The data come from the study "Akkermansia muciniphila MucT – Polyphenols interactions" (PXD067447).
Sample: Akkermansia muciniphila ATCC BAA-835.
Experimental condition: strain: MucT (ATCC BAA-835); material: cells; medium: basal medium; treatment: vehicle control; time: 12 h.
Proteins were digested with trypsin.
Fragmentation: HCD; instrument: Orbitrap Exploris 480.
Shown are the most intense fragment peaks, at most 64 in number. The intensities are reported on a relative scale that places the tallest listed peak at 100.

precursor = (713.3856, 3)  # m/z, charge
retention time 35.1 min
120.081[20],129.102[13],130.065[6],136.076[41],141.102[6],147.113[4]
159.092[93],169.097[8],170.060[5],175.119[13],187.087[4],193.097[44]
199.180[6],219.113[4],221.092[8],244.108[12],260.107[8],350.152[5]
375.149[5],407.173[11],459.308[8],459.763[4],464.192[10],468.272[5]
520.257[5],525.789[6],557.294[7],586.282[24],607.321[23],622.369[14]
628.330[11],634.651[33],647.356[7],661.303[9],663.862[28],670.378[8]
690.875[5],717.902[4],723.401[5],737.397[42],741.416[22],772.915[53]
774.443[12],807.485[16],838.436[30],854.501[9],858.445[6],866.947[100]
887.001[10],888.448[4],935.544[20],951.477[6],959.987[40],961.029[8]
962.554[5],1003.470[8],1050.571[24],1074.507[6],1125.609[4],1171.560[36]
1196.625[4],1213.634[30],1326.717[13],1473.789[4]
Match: ILADSGIAIIPADNLDEAAQK (0.90)
Theoretical neutral mass: 2137.1267 Da
Precursor mass error: +3.9 ppm
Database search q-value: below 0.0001
Organism: Akkermansia muciniphila
Order not fixed by the main ion series: I1-G6, N14-Q20
Annotation: 129.102 (y1-H2O); 147.113 (y1); 199.180 (a2); 557.294 (b6); 586.282 (y11++); 670.378 (b7); 723.401 (b8-H2O); 741.416 (b8); 854.501 (b9); 888.448 (y8); 1003.470 (y9); 1074.507 (y10); 1171.560 (y11)
Likely also present: GYWGMAFLYDQGKYGVKR (3+, m/z 713.69): 175.119 (y1); 221.092 (b2); 407.173 (b3); 459.308 (y4); 464.192 (b4); 622.369 (y5); 807.485 (y7); 935.544 (y8); 1050.571 (y9); 1213.634 (y10); 1326.717 (y11); 1473.789 (y12)